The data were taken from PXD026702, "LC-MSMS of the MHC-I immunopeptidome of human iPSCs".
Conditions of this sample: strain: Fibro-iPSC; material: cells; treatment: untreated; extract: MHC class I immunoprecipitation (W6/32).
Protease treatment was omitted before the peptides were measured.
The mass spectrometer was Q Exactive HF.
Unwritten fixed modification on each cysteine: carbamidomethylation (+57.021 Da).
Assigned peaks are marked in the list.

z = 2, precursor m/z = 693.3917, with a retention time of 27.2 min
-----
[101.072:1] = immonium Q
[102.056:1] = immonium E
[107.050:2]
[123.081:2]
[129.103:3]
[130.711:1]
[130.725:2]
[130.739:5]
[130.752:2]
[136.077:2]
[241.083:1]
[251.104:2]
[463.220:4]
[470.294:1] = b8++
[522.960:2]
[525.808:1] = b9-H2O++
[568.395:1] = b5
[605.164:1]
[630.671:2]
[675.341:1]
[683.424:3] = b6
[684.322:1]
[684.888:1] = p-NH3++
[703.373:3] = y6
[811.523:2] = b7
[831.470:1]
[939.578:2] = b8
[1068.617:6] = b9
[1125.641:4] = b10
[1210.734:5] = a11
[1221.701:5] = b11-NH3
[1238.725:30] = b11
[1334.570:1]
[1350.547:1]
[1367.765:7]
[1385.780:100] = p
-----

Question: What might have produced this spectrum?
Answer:
1. RVAIKDKQEGIE	firm, 99%